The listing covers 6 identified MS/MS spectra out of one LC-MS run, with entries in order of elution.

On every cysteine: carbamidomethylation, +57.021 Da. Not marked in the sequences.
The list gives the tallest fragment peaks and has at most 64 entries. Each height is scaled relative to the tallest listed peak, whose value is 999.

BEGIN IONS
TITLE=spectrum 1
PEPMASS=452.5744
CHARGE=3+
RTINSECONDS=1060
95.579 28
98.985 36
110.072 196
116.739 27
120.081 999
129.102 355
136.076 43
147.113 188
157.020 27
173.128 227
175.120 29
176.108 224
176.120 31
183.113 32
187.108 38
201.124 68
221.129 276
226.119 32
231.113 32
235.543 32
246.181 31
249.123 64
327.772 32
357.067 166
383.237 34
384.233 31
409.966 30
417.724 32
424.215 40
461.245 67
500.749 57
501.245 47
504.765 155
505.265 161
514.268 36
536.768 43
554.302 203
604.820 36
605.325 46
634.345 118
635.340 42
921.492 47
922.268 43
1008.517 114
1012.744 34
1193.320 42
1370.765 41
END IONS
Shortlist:
1. FTVSSSLHNHVK (99%)
Precursor mass error: +1.5 ppm
Share of listed intensity explained: 74%
Backbone bonds with an ion: 8 of 11
Fragment matches: 120.081 is immonium F, 129.102 is y1-H2O, 221.129 is a2, 173.128 is int. TV-CO, 554.302 is y10 2+, 110.072 is immonium H, 147.113 is y1, 505.265 is y9 2+ iso1, 504.765 is y9 2+, 634.345 is y5, 1008.517 is y9, 201.124 is int. TV, 461.245 is y8 2+, 249.123 is b2, 921.492 is y8, 605.325 is y11 2+ iso1, 187.108 is int. VS, 604.820 is y11 2+, 383.237 is y3, 183.113 is int. TV-H2O, 231.113 is b2-H2O, 246.181 is y2

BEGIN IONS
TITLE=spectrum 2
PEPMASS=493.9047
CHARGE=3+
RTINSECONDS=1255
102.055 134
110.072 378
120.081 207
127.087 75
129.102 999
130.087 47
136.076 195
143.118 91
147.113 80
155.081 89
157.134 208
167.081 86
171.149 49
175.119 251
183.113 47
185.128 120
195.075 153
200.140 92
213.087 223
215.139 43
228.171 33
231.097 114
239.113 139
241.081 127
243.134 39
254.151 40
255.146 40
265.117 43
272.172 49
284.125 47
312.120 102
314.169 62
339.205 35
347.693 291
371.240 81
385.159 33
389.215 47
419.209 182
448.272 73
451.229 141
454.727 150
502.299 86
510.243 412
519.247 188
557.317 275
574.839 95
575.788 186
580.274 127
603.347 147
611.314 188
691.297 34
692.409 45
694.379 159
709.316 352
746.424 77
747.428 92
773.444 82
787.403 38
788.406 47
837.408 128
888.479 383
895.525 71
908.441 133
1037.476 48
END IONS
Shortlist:
1. EEALEAKEEFER (99%)
Precursor mass error: +2.3 ppm
Share of listed intensity explained: 37%
Backbone bonds with an ion: 9 of 11
Fragment matches: 510.243 is y8-H2O 2+, 709.316 is y5, 175.119 is y1, 120.081 is immonium F, 519.247 is y8 2+, 611.314 is y10 2+, 575.788 is y9 2+, 419.209 is y6 2+, 454.727 is y7 2+, 451.229 is y3, 102.055 is a1, 908.441 is y7, 837.408 is y6, 580.274 is y4, 241.081 is b2-H2O, 231.097 is a2, 312.120 is b3-H2O, 314.169 is int. EAL, 1037.476 is y8, 691.297 is y5-H2O

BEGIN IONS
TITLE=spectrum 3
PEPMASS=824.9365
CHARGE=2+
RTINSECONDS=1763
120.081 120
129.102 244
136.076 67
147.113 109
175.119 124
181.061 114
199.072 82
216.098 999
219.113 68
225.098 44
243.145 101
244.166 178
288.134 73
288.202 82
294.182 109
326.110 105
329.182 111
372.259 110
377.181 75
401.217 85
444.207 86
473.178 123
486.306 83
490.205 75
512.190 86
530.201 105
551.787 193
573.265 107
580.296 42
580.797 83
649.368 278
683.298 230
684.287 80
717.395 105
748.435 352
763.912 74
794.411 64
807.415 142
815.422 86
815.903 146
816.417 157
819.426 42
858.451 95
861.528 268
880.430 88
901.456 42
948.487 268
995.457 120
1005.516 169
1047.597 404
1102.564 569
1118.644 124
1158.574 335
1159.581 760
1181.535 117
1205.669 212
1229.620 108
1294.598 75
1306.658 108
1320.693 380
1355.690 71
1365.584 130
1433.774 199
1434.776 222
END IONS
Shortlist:
1. SQIDSAWIVYNKPK (99%)
Precursor mass error: -2.2 ppm
Share of listed intensity explained: 47%
Backbone bonds with an ion: 12 of 13
Fragment matches: 216.098 is b2, 1047.597 is y8, 1320.693 is y11, 748.435 is y6, 649.368 is y5, 861.528 is y7, 129.102 is y1-H2O, 1434.776 is y12 iso1, 1205.669 is y10, 1433.774 is y12, 244.166 is y2, 816.417 is prec-NH3 2+, 1118.644 is y9, 329.182 is b3, 372.259 is y3, 147.113 is y1, 717.395 is y12 2+, 243.145 is int. NK, 444.207 is b4, 486.306 is y4, 199.072 is b2-NH3, 377.181 is int. VYN, 136.076 is immonium Y, 901.456 is b8

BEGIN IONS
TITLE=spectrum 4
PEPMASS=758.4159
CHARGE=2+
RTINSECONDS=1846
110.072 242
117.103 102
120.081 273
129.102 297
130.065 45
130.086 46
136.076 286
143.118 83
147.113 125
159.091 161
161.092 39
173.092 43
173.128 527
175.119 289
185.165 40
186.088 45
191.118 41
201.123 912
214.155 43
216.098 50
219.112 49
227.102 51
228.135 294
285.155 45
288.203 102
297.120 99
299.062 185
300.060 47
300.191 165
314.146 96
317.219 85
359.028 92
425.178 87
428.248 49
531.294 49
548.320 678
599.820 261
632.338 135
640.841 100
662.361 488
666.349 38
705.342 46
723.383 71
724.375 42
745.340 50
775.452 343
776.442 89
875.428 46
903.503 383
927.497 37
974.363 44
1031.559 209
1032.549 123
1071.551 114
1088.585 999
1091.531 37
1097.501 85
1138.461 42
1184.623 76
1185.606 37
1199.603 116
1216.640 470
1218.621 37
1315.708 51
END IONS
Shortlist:
1. SLVQGQQLNPYLR (99%)
Precursor mass error: -2.2 ppm
Share of listed intensity explained: 64%
Backbone bonds with an ion: 10 of 12
Fragment matches: 1088.585 is y9, 201.123 is b2, 548.320 is y4, 173.128 is a2, 662.361 is y5, 1216.640 is y10, 903.503 is y7, 775.452 is y6, 228.135 is int. VQ, 175.119 is y1, 136.076 is immonium Y, 1031.559 is y8, 300.191 is b3, 1071.551 is y9-NH3, 288.203 is y2, 314.146 is int. QGQ, 723.383 is b7-H2O, 1315.708 is y11, 428.248 is b4, 531.294 is y4-NH3, 186.088 is int. QG, 285.155 is int. VQG

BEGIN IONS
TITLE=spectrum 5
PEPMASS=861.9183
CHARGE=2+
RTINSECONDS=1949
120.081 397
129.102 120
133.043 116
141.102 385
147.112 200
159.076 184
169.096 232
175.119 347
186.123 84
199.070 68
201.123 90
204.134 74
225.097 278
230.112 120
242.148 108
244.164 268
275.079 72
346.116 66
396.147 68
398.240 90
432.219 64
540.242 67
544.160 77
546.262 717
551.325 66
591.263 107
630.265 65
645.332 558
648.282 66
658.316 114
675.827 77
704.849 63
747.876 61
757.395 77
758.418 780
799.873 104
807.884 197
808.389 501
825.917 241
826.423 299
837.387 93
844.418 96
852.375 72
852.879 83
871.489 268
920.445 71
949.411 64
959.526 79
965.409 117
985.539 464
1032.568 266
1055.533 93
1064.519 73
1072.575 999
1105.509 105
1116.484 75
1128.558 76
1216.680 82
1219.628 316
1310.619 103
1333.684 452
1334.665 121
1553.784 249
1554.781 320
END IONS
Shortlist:
1. SAACNFSNILVNQER (99%)
Precursor mass error: +3.8 ppm
Share of listed intensity explained: 49%
Backbone bonds with an ion: 12 of 14
Fragment matches: 1072.575 is y9, 758.418 is y6, 546.262 is y4, 645.332 is y5, 985.539 is y8, 1333.684 is y11, 120.081 is immonium F, 175.119 is y1, 1219.628 is y10, 871.489 is y7, 159.076 is b2, 230.112 is b3, 965.409 is b9, 133.043 is immonium C(cam), 1055.533 is y9-NH3, 275.079 is int. CN, 346.116 is int. ACN, 432.219 is y3

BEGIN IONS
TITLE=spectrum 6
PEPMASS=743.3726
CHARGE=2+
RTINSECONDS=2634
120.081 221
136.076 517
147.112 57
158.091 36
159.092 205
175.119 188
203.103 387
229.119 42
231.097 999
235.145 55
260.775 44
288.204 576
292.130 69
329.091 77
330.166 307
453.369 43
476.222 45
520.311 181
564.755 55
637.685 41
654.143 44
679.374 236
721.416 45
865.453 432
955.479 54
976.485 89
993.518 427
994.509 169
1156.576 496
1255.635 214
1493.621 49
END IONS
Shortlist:
1. TEVYQWYLDLR (99%)
Precursor mass error: +0.4 ppm
Share of listed intensity explained: 82%
Backbone bonds with an ion: 7 of 10
Fragment matches: 231.097 is b2, 288.204 is y2, 136.076 is immonium Y, 1156.576 is y8, 865.453 is y6, 993.518 is y7, 203.103 is a2, 330.166 is b3, 679.374 is y5, 1255.635 is y9, 159.092 is immonium W, 175.119 is y1, 976.485 is y7-NH3, 292.130 is int. YQ, 229.119 is int. EV, 158.091 is y1-NH3

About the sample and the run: Taxon: Homo sapiens. Conditions of this sample: run type: fraction series; strain: Hep3B; material: cells; health: hepatocellular carcinoma; method: Q Exactive, data-dependent LC-MS/MS; fraction: fraction 9. Fragmentation = HCD.